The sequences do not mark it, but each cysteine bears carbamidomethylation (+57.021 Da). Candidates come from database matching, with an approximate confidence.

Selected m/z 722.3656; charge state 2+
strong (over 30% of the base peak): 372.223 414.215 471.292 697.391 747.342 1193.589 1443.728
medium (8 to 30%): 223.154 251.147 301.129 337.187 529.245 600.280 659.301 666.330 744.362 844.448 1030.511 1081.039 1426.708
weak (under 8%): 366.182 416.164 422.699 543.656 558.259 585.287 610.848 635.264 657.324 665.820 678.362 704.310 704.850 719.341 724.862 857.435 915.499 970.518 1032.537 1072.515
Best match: LHYDAFPEVPQK 0.99
Chemical formula: C68H98N16O19; Monoisotopic mass: 1442.7194 Da; Precursor error: -1.9 ppm; Backbone bonds with an ion: 10 of 11; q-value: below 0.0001; Protein match: histidine kinase (CCNA_03272, A0A0H3CB79); Residues whose order the peaks leave open: Q11-K12
Fragment ions:
ion	m/z
a2	223.154
b2	251.147
int HY	301.129
y3	372.223
b3	414.215
b7(2+)	422.699
y4	471.292
b4	529.245
b10(2+)	585.287
b5	600.280
y11-17(2+)	657.324
y11(2+)	665.820
y6	697.391
b6	747.342
y7	844.448
y8	915.499
y9	1030.511
b9	1072.515
y10	1193.589
prec	1443.728

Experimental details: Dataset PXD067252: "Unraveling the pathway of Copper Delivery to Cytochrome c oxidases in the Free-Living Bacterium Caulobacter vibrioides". Derived from Caulobacter vibrioides NA1000. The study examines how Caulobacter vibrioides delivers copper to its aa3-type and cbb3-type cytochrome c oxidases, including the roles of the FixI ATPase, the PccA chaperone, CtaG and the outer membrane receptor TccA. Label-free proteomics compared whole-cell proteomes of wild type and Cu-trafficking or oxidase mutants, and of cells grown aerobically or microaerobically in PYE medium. The sample: strain: NA1000; material: whole cells. Proteins were cut into peptides with trypsin. Run on timsTOF Pro.